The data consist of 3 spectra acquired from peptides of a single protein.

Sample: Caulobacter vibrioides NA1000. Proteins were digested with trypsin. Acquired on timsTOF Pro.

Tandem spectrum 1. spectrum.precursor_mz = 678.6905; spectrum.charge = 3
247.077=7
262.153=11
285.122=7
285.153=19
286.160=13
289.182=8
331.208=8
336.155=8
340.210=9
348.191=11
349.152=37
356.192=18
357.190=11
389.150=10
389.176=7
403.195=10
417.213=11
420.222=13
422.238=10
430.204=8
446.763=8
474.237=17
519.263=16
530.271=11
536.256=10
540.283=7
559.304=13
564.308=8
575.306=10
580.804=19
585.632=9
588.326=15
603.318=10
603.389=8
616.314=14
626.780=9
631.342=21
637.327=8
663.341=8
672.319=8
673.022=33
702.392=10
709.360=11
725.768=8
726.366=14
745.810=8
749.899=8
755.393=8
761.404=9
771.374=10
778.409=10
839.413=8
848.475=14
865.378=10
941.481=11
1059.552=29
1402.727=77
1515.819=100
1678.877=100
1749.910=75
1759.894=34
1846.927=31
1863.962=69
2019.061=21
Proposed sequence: GLNAYILETPDKAIDMAAK (confidence 0.99)
Marked peaks: internal DM = 247.08, b3 = 285.15, y3 = 289.18, internal AYI = 348.19, internal NAY = 349.15, b4 = 356.19, internal DMAA = 389.15, y4-NH3 = 403.20, y4 = 420.22, b5 = 519.26, y10(2+) = 530.27, y11(2+) = 580.80, precursor-NH3(3+) = 673.02, y14-NH3(2+) = 749.90, y10 = 1059.55, y13 = 1402.73, y14 = 1515.82, y15 = 1678.88, y16 = 1749.91, y17-NH3 = 1846.93, y17 = 1863.96

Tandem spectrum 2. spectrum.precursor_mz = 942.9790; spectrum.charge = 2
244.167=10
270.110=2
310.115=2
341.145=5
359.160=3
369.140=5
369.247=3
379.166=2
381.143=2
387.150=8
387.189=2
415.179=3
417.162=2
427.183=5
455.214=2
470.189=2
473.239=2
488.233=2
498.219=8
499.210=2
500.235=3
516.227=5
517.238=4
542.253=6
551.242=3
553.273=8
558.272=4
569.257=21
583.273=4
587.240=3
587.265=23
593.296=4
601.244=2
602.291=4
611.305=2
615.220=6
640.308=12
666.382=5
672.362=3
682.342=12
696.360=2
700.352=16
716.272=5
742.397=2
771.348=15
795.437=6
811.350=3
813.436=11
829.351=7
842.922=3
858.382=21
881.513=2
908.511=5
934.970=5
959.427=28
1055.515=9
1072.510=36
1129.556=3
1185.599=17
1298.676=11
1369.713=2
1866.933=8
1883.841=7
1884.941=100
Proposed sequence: TVEDAALLLTSMSGHDPK (confidence 0.99)
Marked peaks: y2 = 244.17, internal GHD = 310.12, internal AALL = 369.25, internal EDAA = 387.15, b4-H2O = 427.18, a5 = 488.23, b5-H2O = 498.22, b5 = 516.23, y5 = 553.27, b6-H2O = 569.26, b6 = 587.27, y11(2+) = 593.30, y6 = 640.31, a7 = 672.36, b7-H2O = 682.34, b7 = 700.35, y7 = 771.35, b8-H2O = 795.44, b8 = 813.44, y16(2+) = 842.92, y8 = 858.38, b9-H2O = 908.51, y9 = 959.43, y10 = 1072.51, y11 = 1185.60, y12 = 1298.68, y13 = 1369.71, precursor = 1884.94

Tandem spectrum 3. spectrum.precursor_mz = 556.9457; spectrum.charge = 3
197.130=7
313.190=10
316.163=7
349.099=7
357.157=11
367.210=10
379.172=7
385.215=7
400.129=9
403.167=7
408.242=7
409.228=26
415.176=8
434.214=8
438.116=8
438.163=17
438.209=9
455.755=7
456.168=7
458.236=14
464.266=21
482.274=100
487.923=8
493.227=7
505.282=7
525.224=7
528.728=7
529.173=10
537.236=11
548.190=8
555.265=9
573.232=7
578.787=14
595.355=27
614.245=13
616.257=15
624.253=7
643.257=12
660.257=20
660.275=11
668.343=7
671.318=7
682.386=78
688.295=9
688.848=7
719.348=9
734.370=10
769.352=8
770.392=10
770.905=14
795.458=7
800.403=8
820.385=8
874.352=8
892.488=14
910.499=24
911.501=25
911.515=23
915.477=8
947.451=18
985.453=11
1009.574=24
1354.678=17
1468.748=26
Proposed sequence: EAGC[Carbamidomethyl]EIVDISLPHTK (confidence 0.99)
Marked peaks: y3-H2O = 367.21, y3 = 385.22, b4-H2O = 400.13, y8(2+) = 455.76, y4-H2O = 464.27, y4 = 482.27, y9(2+) = 505.28, b5-H2O = 529.17, y5 = 595.36, b6 = 660.26, y6 = 682.39, y14(2+) = 770.39, y7 = 795.46, b8 = 874.35, y8-H2O = 892.49, y8 = 910.50, y8 iso1 = 911.50, y9 = 1009.57, y13 = 1468.75

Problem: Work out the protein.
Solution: Glutamyl-tRNA(Gln) amidotransferase subunit A (gatA, B8GZJ5).

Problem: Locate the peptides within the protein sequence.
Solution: GLNAYILETPDKAIDMAAK (38-56), TVEDAALLLTSMSGHDPK (222-239), EAGCEIVDISLPHTK (292-306).

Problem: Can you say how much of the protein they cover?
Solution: Coverage by residue: 52 of 489 (11%).